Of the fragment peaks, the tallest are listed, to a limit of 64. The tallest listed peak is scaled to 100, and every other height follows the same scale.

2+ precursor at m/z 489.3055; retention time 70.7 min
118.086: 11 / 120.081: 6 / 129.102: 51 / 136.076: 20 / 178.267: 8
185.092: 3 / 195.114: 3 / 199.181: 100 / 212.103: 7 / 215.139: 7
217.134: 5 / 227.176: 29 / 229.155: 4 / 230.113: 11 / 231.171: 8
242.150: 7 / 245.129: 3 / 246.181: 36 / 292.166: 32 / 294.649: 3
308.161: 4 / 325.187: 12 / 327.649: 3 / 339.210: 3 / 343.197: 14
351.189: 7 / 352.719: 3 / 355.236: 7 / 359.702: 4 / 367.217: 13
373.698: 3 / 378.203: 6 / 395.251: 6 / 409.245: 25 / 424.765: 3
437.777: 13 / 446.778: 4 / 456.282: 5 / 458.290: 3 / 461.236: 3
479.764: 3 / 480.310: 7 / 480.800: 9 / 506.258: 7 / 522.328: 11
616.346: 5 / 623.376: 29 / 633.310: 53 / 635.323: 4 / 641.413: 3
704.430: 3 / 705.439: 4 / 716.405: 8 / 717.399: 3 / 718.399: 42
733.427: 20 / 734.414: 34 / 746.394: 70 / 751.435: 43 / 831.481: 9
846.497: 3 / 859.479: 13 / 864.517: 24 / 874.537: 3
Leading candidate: LLQTLYKV
P(correct): 0.99
Molecular formula: C47H80N10O12; Precursor mass error: +0.7 ppm; Cleavages seen: 7 of 7; Precursor neutral mass: 976.596 Da
Peak identities:
118.086: 11 "y1" / 120.081: 6 "unknown" / 129.102: 51 "unknown" / 136.076: 20 "imm(Y)" / 178.267: 8 "unknown"
185.092: 3 "unknown" / 195.114: 3 "unknown" / 199.181: 100 "a2" / 212.103: 7 "int(QT-H2O)" / 215.139: 7 "int(TL)"
217.134: 5 "unknown" / 227.176: 29 "b2" / 229.155: 4 "y2-NH3" / 230.113: 11 "int(QT)" / 231.171: 8 "unknown"
242.150: 7 "int(LQ)" / 245.129: 3 "unknown" / 246.181: 36 "y2" / 292.166: 32 "int(YK)" / 294.649: 3 "unknown"
308.161: 4 "unknown" / 325.187: 12 "int(LQT-H2O)" / 327.649: 3 "unknown" / 339.210: 3 "unknown" / 343.197: 14 "int(LQT)"
351.189: 7 "unknown" / 352.719: 3 "unknown" / 355.236: 7 "b3" / 359.702: 4 "unknown" / 367.217: 13 "y6-H2O^2+"
373.698: 3 "unknown" / 378.203: 6 "int(TLY)" / 395.251: 6 "unknown" / 409.245: 25 "y3" / 424.765: 3 "unknown"
437.777: 13 "unknown" / 446.778: 4 "unknown" / 456.282: 5 "b4" / 458.290: 3 "unknown" / 461.236: 3 "unknown"
479.764: 3 "unknown" / 480.310: 7 "unknown" / 480.800: 9 "unknown" / 506.258: 7 "int(QTLY)" / 522.328: 11 "y4"
616.346: 5 "unknown" / 623.376: 29 "y5" / 633.310: 53 "unknown" / 635.323: 4 "unknown" / 641.413: 3 "unknown"
704.430: 3 "unknown" / 705.439: 4 "unknown" / 716.405: 8 "unknown" / 717.399: 3 "unknown" / 718.399: 42 "unknown"
733.427: 20 "y6-H2O" / 734.414: 34 "y6-NH3" / 746.394: 70 "unknown" / 751.435: 43 "y6" / 831.481: 9 "unknown"
846.497: 3 "unknown" / 859.479: 13 "unknown" / 864.517: 24 "y7" / 874.537: 3 "unknown"

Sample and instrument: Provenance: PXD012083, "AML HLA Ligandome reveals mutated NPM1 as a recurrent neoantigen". The material is from Homo sapiens. Recorded for this sample: clinical group: acute myeloid leukemia; extract: HLA-bound peptides (immunoprecipitation). No protease was added before measurement. Dissociation method: HCD.